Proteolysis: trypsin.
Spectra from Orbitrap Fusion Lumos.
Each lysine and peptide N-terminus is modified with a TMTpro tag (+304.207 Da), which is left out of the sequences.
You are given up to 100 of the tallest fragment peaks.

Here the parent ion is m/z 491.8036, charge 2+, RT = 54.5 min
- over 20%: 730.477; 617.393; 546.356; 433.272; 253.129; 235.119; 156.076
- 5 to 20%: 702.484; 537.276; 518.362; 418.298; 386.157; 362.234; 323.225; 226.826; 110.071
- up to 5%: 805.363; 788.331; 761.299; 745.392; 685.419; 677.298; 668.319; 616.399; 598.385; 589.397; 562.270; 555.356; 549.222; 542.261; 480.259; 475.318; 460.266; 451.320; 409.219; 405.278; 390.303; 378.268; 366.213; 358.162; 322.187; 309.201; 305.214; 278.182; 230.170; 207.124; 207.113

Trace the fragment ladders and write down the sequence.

With a charge of 2+, the precursor at m/z 491.8036 amounts to 981.593 Da as a neutral molecule.

y ions read from the C-terminal end; the starting point is water plus a proton (19.018):
y1 156.076: +137.058 = H
y2 253.129: +97.053 = P
y3 366.213: +113.084 = L/I
Step from the final y ion to the whole peptide (MH+): 616.39 = a stretch that the mass alone does not identify

b ions, from the N-terminus, starting at a proton (1.007):
b1 362.234: +361.227 = G with the terminal +304.21
b2 433.272: +71.038 = A
b3 546.356: +113.084 = L/I
b4 617.393: +71.037 = A
b5 730.477: +113.084 = L/I
Last b ion to whole peptide (MH+, less water): 234.11 = possibly A + Y, or F + S, or H + P

Matched to GAIALPH, 981.593 Da calc. Caveat: nothing in these steps tells L from I.

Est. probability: 99%
Labelled peaks:
immonium H 110.071
y1 156.076
y2-H2O 235.119
y2 253.129
intact tag 305.214
b1 362.234
y3 366.213
a2 405.278
b2 433.272
a3 518.362
b3 546.356
a4 589.397
b4 617.393
a5 702.484
b5 730.477